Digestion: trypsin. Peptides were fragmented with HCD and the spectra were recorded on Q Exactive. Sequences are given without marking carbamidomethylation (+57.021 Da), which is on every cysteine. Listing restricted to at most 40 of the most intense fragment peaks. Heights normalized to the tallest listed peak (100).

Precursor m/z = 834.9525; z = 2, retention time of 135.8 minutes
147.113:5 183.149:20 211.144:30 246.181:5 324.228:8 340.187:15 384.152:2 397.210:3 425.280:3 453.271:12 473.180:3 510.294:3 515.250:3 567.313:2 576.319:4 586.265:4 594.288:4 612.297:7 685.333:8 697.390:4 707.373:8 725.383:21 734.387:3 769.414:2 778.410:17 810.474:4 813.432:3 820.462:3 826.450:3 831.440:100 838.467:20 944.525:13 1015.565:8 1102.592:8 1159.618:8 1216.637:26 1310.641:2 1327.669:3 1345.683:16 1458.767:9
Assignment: LPLEGGSAIPGTGCLVK
Confidence in the match: 99%
Modifications: only the fixed ones
Chemical formula: C73H125N19O23S
Theoretical neutral mass: 1667.8916 Da
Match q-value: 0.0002
Protein: Glycerol-3-phosphate phosphatase (PGP, Q5F4B1)
Location: 195-211
Organism: Gallus gallus
Measured neutral mass: 1667.890 Da
Stretches of unproven order: G11-T12, G13-C14
Ion assignments: 831.44: y8, 211.14: b2, 1216.64: y13, 725.38: b8, 183.15: a2, 838.47: b9, 778.41: y16^2+, 1345.68: y14, 340.19: int(PLE), 944.53: y9, 453.27: b4, 1458.77: y15, 324.23: b3, 707.37: b8-18, 1159.62: y12, 1015.57: y10, 1102.59: y11, 147.11: y1, 246.18: y2, 586.27: int(PGTGCL), 810.47: a9, 697.39: a8, 576.32: y5, 813.43: y8-18, 820.46: b9-18, 397.21: int(PLEG), 473.18: int(PGTGC), 425.28: a4, 734.39: y7, 1327.67: y14-18, 510.29: b5, 567.31: b6, 1310.64: b14